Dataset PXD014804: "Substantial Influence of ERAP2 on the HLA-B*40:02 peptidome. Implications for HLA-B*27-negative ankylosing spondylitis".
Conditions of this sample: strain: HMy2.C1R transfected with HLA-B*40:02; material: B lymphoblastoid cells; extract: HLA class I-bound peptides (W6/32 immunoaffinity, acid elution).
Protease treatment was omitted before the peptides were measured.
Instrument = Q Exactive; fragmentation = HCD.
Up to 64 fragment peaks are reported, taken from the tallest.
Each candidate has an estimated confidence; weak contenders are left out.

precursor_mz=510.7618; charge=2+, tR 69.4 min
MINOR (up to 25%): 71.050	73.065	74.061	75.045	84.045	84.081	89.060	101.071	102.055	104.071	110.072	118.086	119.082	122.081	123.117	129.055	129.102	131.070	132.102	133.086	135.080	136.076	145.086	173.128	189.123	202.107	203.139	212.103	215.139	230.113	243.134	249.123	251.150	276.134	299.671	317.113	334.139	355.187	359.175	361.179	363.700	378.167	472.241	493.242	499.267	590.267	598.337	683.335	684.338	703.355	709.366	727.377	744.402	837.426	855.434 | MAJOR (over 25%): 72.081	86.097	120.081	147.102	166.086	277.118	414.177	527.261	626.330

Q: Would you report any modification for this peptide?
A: Negative.

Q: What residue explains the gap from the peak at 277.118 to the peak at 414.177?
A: Here the gap is 137.059, a match for histidine (H) with its residue mass of 137.059.

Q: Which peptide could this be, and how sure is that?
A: FEHIVTQF (prob. 99%)

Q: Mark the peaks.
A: Imm-V (72.081) | Imm-T (74.061) | Imm-E-H2O (84.045) | Imm-L/I (86.097) | Imm-Q (101.071) | Imm-E (102.055) | Imm-H (110.072) | Imm-F (120.081) | y1 (166.086) | int. TQ-H2O (212.103) | int. TQ (230.113) | a2 (249.123) | int. HI (251.150) | y2-H2O (276.134) | b2 (277.118) | b6-H2O²⁺ (355.187) | y6-H2O²⁺ (363.700) | y3-NH3 (378.167) | b3 (414.177) | a4 (499.267) | b4 (527.261) | a5 (598.337) | b5 (626.330) | b6-H2O (709.366) | b6 (727.377) | y6 (744.402) | b7-H2O (837.426) | b7 (855.434)